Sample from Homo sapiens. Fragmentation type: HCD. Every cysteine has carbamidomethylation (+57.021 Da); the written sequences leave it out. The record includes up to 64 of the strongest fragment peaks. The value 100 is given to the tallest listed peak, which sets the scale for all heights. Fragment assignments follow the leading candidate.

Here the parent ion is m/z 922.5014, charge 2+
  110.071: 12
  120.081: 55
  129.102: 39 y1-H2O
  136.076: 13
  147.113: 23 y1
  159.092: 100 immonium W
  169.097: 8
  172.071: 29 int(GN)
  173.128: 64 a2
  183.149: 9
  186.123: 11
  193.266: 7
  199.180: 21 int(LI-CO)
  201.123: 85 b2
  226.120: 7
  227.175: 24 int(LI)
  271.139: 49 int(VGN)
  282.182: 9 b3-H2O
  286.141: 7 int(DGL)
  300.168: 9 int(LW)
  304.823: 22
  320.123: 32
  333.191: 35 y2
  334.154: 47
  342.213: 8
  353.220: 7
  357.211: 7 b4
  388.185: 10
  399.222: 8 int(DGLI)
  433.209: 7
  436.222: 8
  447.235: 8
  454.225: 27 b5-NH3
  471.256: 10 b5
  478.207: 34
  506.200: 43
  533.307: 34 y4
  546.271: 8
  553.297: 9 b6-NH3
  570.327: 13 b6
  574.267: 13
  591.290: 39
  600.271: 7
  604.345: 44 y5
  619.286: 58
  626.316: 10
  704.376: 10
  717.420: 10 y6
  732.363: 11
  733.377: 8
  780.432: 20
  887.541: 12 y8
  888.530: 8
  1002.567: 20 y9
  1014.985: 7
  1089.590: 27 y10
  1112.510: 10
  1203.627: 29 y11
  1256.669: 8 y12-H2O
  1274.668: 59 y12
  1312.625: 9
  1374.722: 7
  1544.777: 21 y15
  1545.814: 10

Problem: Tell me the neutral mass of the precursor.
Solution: It comes to 1842.988 Da, via (m/z − 1.00728) × 2.

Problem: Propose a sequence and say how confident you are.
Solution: SLVGNVANSDGLIASLWK
Confidence in the match: firm
Could also be: n/a

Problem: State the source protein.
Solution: Emopamil-binding protein-like (EBPL, Q9BY08), residues 65 to 82.

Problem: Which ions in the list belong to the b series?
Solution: b2, b4, b5 and b6.

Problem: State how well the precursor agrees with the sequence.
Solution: The m/z should be 922.4993 in theory, so the error is +2.3 ppm.